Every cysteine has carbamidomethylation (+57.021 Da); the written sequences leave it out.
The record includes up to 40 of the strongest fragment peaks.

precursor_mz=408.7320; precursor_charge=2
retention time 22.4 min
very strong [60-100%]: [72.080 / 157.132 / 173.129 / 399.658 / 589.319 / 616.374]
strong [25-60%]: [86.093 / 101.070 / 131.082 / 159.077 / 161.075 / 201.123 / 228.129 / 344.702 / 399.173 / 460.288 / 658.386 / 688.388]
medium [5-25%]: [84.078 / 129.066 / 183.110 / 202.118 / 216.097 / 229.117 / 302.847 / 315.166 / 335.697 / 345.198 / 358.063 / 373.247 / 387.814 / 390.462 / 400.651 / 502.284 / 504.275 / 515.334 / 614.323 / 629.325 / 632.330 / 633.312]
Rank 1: GAVETAIR (strong)
PTMs: none; Molecular formula: C34H61N11O12; Calculated mass: 815.4501 Da; Mass error: -0.8 ppm; Matched intensity: 24%; Bond coverage: 3 of 7; Protein match: Right-handed parallel beta-helix repeat-containing protein (HFX_6471, I3RBH7); Residues: 626-633; Species: Haloferax mediterranei; Residues the ladder does not order: G1-A2, T5-R8
Ions assigned: 72.080 -> Imm-V; 101.070 -> a2; 129.066 -> b2; 335.697 -> y6-H2O(2+); 344.702 -> y6(2+); 460.288 -> y4; 589.319 -> y5; 688.388 -> y6

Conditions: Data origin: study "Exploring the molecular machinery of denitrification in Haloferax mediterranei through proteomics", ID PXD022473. The sample was obtained from Haloferax mediterranei ATCC 33500. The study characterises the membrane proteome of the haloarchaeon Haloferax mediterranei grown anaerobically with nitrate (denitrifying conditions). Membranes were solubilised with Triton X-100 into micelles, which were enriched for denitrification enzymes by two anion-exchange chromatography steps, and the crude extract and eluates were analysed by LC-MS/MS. Sample conditions: strain: R-4 (ATCC 33500); material: membrane fraction (detergent micelles); genotype: wild type; treatment: anaerobic with 50 mM nitrate (denitrifying); time: 6 days anaerobic incubation; medium: 20% salt water with 0.5% yeast extract; extract: Triton X-100 solubilised membrane proteins; method: reversed-phase peptide LC, positive ESI QTOF, Auto MS/MS. The protease here was trypsin. Fragmentation type: CID.